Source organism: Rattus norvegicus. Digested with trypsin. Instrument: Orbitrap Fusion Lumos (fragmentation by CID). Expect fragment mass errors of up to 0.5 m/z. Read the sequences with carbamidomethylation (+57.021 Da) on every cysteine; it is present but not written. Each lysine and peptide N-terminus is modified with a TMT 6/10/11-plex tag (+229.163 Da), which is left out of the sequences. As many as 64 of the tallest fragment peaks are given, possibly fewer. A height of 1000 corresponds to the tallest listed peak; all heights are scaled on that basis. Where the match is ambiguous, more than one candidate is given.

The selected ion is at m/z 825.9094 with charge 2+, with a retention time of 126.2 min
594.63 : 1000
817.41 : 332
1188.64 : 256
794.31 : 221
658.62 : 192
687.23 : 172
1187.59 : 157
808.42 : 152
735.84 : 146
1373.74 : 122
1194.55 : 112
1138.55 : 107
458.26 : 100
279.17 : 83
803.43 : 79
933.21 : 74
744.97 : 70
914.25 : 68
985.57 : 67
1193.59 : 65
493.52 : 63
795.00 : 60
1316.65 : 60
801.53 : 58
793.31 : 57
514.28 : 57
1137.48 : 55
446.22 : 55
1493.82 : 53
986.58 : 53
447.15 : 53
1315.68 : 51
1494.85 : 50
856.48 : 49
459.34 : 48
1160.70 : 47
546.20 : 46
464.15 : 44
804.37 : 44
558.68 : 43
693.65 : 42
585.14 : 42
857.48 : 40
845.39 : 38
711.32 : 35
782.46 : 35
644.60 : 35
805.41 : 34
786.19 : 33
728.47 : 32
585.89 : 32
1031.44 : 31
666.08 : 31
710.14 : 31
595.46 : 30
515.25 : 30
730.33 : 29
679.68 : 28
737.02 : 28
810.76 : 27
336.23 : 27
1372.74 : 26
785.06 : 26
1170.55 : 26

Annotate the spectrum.
mz,ion
594.63,b8++
658.62,b9++
687.23,b10++
1187.59,b8+
735.84,b11++
458.26,b2+
279.17,y2+
985.57,b6+
1193.59,y10+
446.22,y4-H2O+
986.58,b6+ M+1
1315.68,b9+
856.48,b5+
464.15,y4+
336.23,y3+
1372.74,b10+
1170.55,b8-NH3+

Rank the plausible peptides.
  IDRIEESDQGPY	99%